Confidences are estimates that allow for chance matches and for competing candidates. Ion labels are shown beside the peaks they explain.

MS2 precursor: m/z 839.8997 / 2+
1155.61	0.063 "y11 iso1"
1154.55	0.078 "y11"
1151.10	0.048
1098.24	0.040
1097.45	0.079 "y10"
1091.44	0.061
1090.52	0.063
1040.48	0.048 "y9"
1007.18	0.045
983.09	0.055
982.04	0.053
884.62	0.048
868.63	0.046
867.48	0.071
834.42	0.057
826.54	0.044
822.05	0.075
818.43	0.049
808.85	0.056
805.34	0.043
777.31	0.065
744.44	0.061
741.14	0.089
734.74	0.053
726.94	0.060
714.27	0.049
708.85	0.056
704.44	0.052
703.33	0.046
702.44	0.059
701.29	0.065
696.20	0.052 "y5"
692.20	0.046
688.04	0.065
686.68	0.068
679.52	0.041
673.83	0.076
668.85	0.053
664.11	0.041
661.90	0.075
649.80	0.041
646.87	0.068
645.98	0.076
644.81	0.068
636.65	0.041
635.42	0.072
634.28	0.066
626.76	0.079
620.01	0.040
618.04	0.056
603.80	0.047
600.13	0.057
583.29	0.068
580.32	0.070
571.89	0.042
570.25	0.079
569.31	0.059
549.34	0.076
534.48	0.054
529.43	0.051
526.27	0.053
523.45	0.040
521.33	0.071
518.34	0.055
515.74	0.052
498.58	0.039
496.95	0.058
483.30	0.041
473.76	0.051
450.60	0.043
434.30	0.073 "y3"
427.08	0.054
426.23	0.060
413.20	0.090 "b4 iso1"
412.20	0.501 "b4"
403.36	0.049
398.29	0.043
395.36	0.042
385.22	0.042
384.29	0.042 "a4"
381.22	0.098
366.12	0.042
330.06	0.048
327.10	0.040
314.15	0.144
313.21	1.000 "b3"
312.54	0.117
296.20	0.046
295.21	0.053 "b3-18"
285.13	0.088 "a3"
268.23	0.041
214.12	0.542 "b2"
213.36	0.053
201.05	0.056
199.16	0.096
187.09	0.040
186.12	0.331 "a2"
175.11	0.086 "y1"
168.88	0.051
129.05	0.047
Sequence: NVVVIGGGDTAM[Oxidation]DC[Carbamidomethyl]VR (99%)
Modifications: oxidation on M12 and carbamidomethylation on C14 | Share of listed intensity explained: 39% | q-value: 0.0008 | Residues whose order the peaks leave open: N1-V2, G8-A11, M12-D13, C14-V15

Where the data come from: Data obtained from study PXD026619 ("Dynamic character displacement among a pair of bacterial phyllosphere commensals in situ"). Organisms in this study: Rhizobium sp. Leaf68 and Sphingomonas sp. Leaf257. The protease used was trypsin. MS instrument: Orbitrap Fusion | fragmentation: HCD. MS2 resolution: low (0.5 m/z tolerance).